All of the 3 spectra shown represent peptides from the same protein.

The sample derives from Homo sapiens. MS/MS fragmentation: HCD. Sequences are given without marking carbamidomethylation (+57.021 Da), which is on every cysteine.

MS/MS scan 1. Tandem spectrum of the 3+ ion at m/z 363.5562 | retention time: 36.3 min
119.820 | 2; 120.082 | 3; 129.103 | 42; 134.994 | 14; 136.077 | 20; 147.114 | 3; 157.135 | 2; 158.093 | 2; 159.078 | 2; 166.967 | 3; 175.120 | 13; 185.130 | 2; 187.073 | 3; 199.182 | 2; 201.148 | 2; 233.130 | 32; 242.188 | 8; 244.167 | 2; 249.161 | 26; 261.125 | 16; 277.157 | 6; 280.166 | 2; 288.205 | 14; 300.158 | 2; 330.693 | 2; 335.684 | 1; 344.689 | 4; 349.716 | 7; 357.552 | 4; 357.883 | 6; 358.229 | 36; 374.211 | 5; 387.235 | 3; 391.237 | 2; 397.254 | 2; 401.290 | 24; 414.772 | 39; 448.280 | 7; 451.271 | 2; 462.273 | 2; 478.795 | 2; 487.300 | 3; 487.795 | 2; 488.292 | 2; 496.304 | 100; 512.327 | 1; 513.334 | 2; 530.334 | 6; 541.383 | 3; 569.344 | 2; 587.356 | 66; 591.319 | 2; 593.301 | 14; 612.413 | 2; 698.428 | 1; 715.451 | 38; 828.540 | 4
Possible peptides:
#1 PYLKGELLR (confidence 99%)
What each peak is: 136.077 imm. Y, 158.093 y1-NH3, 159.078 GE-CO internal, 175.120 y1, 187.073 GE internal, 201.148 y3++, 233.130 a2, 242.188 LK internal, 249.161 YL-CO internal, 261.125 b2, 277.157 YL internal, 280.166 b5++, 288.205 y2, 300.158 GEL internal, 335.684 b6-H2O++, 344.689 b6++, 349.716 y6-NH3++, 357.552 precursor-H2O+++, 357.883 precursor-NH3+++, 358.229 y6++, 374.211 b3, 401.290 y3, 414.772 y7++, 462.273 YLKG internal, 487.300 y8-H2O++, 487.795 y8-NH3++, 488.292 y8-NH3++ iso1, 496.304 y8++, 512.327 y4-H2O, 530.334 y4, 569.344 y5-H2O, 587.356 y5, 698.428 y6-NH3, 715.451 y6, 828.540 y7

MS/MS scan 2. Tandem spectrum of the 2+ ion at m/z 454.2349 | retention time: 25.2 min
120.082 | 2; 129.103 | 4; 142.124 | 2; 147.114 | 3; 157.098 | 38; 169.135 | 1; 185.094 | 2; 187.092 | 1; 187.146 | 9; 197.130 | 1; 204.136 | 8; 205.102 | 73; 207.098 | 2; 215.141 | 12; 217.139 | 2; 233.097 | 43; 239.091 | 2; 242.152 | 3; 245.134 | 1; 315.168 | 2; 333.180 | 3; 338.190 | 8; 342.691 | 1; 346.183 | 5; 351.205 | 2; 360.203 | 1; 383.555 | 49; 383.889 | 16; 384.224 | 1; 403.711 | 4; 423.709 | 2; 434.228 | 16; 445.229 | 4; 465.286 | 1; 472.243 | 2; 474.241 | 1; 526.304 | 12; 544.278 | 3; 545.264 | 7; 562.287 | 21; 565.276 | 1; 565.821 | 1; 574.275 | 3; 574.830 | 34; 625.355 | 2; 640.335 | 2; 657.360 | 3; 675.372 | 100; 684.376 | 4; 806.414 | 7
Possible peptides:
#1 TMLQTEGK (confidence 99%)
What each peak is: 129.103 y1-H2O, 147.114 y1, 204.136 y2, 205.102 a2, 217.139 ML-CO internal, 233.097 b2, 242.152 LQ internal, 245.134 ML internal, 315.168 y3-H2O, 333.180 y3, 338.190 y6++, 346.183 b3, 403.711 y7++, 434.228 y4, 445.229 precursor-H2O++, 472.243 LQTE internal, 474.241 b4, 544.278 y5-H2O, 545.264 y5-NH3, 562.287 y5, 657.360 y6-H2O, 675.372 y6, 806.414 y7

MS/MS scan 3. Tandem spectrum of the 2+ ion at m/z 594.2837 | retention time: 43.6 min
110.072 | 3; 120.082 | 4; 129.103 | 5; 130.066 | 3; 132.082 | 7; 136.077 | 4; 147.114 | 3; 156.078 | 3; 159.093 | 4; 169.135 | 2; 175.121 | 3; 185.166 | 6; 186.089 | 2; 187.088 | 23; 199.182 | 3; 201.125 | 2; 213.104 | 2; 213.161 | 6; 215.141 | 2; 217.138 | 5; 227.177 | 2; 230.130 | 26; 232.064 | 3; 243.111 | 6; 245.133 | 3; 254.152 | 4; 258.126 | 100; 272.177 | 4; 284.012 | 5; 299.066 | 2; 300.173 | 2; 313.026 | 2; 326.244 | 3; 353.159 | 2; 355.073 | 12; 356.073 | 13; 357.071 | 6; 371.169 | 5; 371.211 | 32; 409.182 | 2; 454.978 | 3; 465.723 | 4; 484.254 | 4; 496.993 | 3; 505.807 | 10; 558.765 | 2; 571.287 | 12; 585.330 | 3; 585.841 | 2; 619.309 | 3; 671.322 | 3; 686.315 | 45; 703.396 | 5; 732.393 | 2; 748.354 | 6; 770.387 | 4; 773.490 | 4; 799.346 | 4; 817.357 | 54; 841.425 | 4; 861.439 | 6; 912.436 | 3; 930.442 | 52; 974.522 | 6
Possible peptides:
#1 AWLMN(deam)SIQSH (confidence 99%)
What each peak is: 110.072 imm. H, 156.078 y1, 159.093 imm. W, 201.125 SI internal, 217.138 LM-CO internal, 230.130 a2, 243.111 y2, 245.133 LM internal, 258.126 b2, 272.177 WL-CO internal, 300.173 WL internal, 353.159 y3-H2O, 371.169 y3, 371.211 b3, 409.182 y7++, 465.723 y8++, 484.254 y4, 558.765 y9++, 571.287 y5, 686.315 y6, 799.346 y7-H2O, 817.357 y7, 912.436 y8-H2O, 930.442 y8

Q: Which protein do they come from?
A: Nuclear RNA export factor 2 (NXF2, Q9GZY0).

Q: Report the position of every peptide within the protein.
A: AWLMNSIQSH (138-147), PYLKGELLR (453-461), TMLQTEGK (609-616).

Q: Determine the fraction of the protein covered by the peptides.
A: They account for 27 of the protein's 626 residues (4%).